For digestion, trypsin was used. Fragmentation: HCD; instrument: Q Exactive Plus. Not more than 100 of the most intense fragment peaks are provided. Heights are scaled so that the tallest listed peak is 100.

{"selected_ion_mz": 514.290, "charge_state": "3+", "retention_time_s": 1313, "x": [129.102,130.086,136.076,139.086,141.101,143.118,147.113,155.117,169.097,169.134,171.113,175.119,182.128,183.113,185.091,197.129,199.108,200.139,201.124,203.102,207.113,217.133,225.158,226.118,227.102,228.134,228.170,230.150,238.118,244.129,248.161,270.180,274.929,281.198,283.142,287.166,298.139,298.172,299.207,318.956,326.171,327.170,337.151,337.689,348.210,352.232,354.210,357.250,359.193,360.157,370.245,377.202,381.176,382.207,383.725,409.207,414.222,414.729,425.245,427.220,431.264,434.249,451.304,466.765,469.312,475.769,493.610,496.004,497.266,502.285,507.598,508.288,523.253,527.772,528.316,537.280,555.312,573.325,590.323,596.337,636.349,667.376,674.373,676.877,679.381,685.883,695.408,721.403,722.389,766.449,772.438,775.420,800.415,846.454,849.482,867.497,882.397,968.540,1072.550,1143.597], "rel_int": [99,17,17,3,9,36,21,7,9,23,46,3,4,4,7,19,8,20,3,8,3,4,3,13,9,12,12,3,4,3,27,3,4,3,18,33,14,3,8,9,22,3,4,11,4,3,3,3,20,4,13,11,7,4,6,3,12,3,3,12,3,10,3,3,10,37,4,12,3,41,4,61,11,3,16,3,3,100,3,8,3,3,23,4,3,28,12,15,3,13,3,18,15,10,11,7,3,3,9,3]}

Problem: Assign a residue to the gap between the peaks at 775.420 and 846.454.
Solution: The gap equals 71.034 and corresponds to alanine (A), which has a residue mass of 71.037.

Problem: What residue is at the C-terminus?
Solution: Lysine, written K.

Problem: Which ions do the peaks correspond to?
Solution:
| m/z | ion |
|---|---|
| 147.11 | y1 +K |
| 248.16 | y2 +T |
| 377.20 | y3 +E |
| 573.33 | y5 +PV |
| 287.17 | y5++ |
| 674.37 | y6 +T |
| 337.69 | y6++ |
| 775.42 | y7 +T |
| 846.45 | y8 +A |
| 1072.55 | y10 +PE |
| 1143.60 | y11 +A |
| 636.35 | y12++ +K |
| 685.88 | y13++ +V |
| 721.40 | y14++ +A |
| 171.11 | b2 +VA |
| 270.18 | b3 +V |
| 469.31 | b5 +KA |
| 695.41 | b7 +PE |
| 348.21 | b7++ |
| 766.45 | b8 +A |
| 383.73 | b8++ |
| 867.50 | b9 +T |
| 434.25 | b9++ |
| 968.54 | b10 +T |
| 129.10 | y1-H2O |
| 130.09 | y1-NH3 |
| 230.15 | y2-H2O |
| 359.19 | y3-H2O |
| 555.31 | y5-H2O |
| 414.73 | y8-H2O++ |
| 527.77 | y10-H2O++ |
| 676.88 | y13-H2O++ |
| 451.30 | b5-H2O |
| 849.48 | b9-H2O |
| 425.25 | b9-H2O++ |
| 475.77 | b10-H2O++ |
| 143.12 | a2 |
| 508.29 | precursor-H2O+++ |
| 141.10 | int AP-CO |
| 169.10 | int AP |
| 169.13 | int PV-CO |
| 185.09 | int TT-H2O |
| 197.13 | int PV |
| 199.11 | int TP |
| 200.14 | int KA |
| 203.10 | int TT |
| 227.10 | int PE |
| 228.17 | int VK |
| 298.14 | int APE |
| 299.21 | int AVK |
| 326.17 | int PVE |
| 370.25 | int AVKA |
| 427.22 | int TPVE |

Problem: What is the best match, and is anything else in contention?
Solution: VAVKAPEATTPVETK
Posterior probability: 99%
Competing matches: -

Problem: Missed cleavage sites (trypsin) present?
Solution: Missed cleavage count: 1; located after K4.

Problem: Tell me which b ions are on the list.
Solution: b2, b3, b5, b7, b8, b9 and b10.

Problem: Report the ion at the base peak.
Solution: m/z 573.325 is assigned as y5, that is, the last 5 residues (PVETK), charge 1+.

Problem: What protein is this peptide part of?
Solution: Large ribosomal subunit protein uL5 (rpl11, P16168), residues 13 to 27.